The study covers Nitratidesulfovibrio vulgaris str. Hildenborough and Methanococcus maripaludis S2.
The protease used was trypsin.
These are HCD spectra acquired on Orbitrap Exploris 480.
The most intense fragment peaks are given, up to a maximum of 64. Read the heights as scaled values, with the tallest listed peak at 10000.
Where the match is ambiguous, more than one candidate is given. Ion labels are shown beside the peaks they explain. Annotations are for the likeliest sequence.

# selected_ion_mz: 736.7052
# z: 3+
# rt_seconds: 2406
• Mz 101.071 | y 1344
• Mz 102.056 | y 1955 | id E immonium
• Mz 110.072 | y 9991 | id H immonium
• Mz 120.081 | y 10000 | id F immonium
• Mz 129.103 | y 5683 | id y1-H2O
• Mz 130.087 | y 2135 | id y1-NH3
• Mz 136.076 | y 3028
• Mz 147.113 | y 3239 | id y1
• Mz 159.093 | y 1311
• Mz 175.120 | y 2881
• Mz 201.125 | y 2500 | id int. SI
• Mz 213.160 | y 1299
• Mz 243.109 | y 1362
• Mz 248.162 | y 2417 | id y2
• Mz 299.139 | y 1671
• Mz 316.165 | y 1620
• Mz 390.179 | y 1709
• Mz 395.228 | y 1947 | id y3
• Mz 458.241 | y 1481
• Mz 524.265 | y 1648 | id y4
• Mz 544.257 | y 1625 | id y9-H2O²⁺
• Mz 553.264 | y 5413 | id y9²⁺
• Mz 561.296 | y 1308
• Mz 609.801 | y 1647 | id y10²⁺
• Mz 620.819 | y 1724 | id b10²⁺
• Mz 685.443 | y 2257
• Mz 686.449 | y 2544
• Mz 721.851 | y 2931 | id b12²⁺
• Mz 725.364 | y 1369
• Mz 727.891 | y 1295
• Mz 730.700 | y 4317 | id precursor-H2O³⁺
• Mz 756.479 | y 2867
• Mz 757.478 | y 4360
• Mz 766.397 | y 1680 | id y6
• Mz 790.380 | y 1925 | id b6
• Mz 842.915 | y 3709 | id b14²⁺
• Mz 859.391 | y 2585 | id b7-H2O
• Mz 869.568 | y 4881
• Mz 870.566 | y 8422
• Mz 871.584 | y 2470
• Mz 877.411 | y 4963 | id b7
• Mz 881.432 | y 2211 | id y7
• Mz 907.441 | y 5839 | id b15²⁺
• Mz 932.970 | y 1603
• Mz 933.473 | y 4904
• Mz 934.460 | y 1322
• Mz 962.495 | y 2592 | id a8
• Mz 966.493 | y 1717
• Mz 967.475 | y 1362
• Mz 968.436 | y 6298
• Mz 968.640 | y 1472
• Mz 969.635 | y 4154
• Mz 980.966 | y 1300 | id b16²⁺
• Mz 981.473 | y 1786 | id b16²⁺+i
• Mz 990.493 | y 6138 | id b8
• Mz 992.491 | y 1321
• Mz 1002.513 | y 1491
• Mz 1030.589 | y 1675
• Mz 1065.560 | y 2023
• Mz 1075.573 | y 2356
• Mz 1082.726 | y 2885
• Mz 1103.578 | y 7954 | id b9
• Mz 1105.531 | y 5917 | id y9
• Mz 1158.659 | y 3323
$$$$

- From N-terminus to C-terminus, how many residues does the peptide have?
  18 residues long.

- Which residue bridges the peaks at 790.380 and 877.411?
  Delta = 87.031; match: serine (S) (residue mass 87.032).

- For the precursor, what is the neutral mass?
  2207.094 Da. Working: subtract the proton mass 1.00728 from the m/z, then multiply by 3.

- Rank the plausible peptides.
  IRDEFESILHSDLEEFTK
Confidence in the match: confident, 99%
Alternatives: none close

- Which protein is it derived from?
  Polyferredoxin (ehaP, Q6LX89, Methanococcus maripaludis), residues 347 to 364.

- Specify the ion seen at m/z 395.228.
  Assignment for m/z 395.228: y3, i.e. the last 3 residues (FTK), charge 1+.

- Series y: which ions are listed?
  y1, y2, y3, y4, y6, y7, y9 and y10.